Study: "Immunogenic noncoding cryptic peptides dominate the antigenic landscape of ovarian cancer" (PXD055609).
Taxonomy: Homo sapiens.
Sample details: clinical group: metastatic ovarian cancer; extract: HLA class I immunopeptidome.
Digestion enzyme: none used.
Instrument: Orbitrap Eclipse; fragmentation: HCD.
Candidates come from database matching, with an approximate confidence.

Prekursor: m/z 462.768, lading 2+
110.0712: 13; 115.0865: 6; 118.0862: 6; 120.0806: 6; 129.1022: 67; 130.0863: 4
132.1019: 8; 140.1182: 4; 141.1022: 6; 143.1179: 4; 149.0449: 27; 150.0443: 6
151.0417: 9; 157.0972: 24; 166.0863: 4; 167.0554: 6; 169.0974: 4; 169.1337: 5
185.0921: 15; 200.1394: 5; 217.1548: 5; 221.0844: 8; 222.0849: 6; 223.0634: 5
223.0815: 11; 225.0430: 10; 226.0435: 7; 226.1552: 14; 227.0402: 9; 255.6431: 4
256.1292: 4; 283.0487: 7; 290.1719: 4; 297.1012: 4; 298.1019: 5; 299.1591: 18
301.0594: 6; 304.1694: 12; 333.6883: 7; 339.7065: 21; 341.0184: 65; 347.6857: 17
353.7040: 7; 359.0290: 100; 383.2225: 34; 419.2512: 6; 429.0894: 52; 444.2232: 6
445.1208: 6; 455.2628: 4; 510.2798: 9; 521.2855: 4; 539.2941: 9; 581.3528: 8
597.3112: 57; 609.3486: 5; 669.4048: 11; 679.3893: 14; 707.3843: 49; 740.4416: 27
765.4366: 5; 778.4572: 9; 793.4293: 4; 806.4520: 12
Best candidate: SPAARNPVL
Certainty: 99%
Other candidates: none
Chemical formula: C40H69N13O12
Bond coverage: 6 of 8
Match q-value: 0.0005
Organism: Homo sapiens
Identified fragments:
110.0712: 13 (?); 115.0865: 6 (?); 118.0862: 6 (?); 120.0806: 6 (?); 129.1022: 67 (?); 130.0863: 4 (?)
132.1019: 8 (y1); 140.1182: 4 (?); 141.1022: 6 (?); 143.1179: 4 (?); 149.0449: 27 (?); 150.0443: 6 (?)
151.0417: 9 (?); 157.0972: 24 (a2); 166.0863: 4 (?); 167.0554: 6 (?); 169.0974: 4 (?); 169.1337: 5 (?)
185.0921: 15 (b2); 200.1394: 5 (?); 217.1548: 5 (?); 221.0844: 8 (?); 222.0849: 6 (?); 223.0634: 5 (?)
223.0815: 11 (?); 225.0430: 10 (?); 226.0435: 7 (?); 226.1552: 14 (?); 227.0402: 9 (?); 255.6431: 4 (?)
256.1292: 4 (b3); 283.0487: 7 (?); 290.1719: 4 (?); 297.1012: 4 (?); 298.1019: 5 (?); 299.1591: 18 (b6^2)
301.0594: 6 (?); 304.1694: 12 (?); 333.6883: 7 (?); 339.7065: 21 (?); 341.0184: 65 (?); 347.6857: 17 (b7^2)
353.7040: 7 (?); 359.0290: 100 (?); 383.2225: 34 (?); 419.2512: 6 (y8^2); 429.0894: 52 (?); 444.2232: 6 (?)
445.1208: 6 (?); 455.2628: 4 (?); 510.2798: 9 (int. PAARN); 521.2855: 4 (?); 539.2941: 9 (?); 581.3528: 8 (?)
597.3112: 57 (b6); 609.3486: 5 (?); 669.4048: 11 (y6); 679.3893: 14 (?); 707.3843: 49 (?); 740.4416: 27 (y7)
765.4366: 5 (a8); 778.4572: 9 (?); 793.4293: 4 (b8); 806.4520: 12 (?)